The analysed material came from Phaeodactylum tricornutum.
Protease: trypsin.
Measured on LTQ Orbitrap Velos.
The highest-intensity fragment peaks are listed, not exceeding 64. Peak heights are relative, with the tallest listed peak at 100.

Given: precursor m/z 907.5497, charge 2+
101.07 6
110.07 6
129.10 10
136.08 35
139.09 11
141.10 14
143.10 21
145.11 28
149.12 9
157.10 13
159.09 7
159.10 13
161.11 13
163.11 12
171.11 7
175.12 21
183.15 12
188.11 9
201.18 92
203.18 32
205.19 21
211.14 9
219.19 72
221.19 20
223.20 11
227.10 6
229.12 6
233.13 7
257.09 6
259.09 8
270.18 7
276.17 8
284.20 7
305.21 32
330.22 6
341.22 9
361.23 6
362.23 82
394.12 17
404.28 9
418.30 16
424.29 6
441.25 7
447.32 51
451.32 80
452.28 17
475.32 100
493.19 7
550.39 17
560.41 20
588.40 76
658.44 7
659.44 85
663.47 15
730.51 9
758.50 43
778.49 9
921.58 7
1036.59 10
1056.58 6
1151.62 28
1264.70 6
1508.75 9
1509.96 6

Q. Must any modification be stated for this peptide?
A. Yep: an iTRAQ 8-plex tag on the N-terminus and an iTRAQ 8-plex tag on K11.

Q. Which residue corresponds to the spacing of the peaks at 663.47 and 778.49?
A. Gap of 115.02 observed, consistent with residue mass 115.03 for aspartate (D).

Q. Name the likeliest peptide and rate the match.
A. {"(itraq8)-GLIAVYDDLVK(itraq8)": 0.99}

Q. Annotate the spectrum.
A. imm Y = 136.08; internal AV = 171.11; internal DL = 229.12; internal IAV = 284.20; tag ion = 305.21; b(1) = 362.23; internal YDD = 394.12; a(2) = 447.32; y(1) = 451.32; b(2) = 475.32; internal VYDD = 493.19; y(2) = 550.39; a(3) = 560.41; b(3) = 588.40; b(4) = 659.44; y(3) = 663.47; a(5) = 730.51; b(5) = 758.50; y(4) = 778.49; b(7) = 1036.59; y(6) = 1056.58; b(8) = 1151.62; b(9) = 1264.70

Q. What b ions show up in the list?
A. b1, b2, b3, b4, b5, b7, b8 and b9.